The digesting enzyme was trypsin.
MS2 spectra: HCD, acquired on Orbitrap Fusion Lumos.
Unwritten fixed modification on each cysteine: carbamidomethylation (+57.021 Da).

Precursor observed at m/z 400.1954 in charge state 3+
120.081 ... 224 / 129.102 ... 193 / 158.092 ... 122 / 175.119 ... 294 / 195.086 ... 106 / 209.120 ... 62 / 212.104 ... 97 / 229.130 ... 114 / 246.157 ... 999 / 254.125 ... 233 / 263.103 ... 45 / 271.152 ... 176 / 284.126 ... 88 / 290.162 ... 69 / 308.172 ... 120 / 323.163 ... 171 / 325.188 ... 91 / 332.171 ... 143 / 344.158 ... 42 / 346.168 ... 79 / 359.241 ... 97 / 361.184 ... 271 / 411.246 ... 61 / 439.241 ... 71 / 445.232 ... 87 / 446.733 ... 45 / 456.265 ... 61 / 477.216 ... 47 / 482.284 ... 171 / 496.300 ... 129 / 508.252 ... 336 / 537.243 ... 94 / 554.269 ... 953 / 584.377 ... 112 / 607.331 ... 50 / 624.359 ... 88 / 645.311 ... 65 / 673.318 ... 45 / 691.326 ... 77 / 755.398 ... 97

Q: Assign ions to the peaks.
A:
- y2, 246.157
- b5, 554.269
- y4, 508.252
- y1, 175.119
- y3, 361.184
- b2-17, 254.125
- imm. F, 120.081
- b2, 271.152
- y5^2, 323.163
- y1-17, 158.092
- y2-17, 229.130
- b5-17, 537.243
- internal PAD, 284.126
- b6^2, 346.168
- b6, 691.326
- b4, 439.241
- y5, 645.311
- a4, 411.246
- b8^2, 477.216
- internal FD, 263.103
- b6-18, 673.318
- y3-17, 344.158

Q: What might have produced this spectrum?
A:
  NRPADHFDAR, 99%

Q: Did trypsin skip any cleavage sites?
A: Missed cleavages: none.

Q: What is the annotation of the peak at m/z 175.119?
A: m/z 175.119 is due to y1, that is, the last residue (R), charge 1+.